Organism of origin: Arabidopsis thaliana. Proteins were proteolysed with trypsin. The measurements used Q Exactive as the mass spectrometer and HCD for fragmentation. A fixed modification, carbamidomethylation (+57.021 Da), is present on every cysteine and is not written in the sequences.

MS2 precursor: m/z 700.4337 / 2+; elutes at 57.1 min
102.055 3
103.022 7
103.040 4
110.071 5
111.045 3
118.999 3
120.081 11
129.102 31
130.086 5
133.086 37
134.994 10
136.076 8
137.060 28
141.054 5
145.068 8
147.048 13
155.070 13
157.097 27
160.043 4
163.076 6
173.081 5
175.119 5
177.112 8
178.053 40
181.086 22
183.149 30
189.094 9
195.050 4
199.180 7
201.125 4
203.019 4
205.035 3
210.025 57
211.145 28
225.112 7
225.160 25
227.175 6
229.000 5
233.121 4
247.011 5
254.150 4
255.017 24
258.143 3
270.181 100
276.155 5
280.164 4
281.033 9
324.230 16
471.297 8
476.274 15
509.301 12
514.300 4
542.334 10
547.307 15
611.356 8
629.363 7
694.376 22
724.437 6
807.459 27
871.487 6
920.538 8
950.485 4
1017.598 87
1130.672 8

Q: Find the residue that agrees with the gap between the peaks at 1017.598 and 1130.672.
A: gap=113.074; residue=leucine or isoleucine (L/I); residue mass=113.084

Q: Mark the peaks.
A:
y(2) +EK: 276.155
y(4) +SL: 476.274
y(5) +A: 547.307
y(6) +F: 694.376
y(7) +I: 807.459
y(8) +I: 920.538
y(9) +P: 1017.598
y(9)^2+: 509.301
y(10) +L: 1130.672
b(2) +GV: 157.097
b(3) +I: 270.181
y(1)-NH3: 130.086
y(2)-H2O: 258.143
a(2): 129.102
int LP-CO: 183.149
int IL-CO: 199.180
int SL: 201.125
int LP: 211.145
int IL: 227.175
int ILP: 324.230
int PIIF: 471.297
int PIIFA: 542.334
int PIIFAS: 629.363
immonium E: 102.055
immonium F: 120.081

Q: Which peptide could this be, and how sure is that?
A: GVILPIIFASLEK, very strong, 99%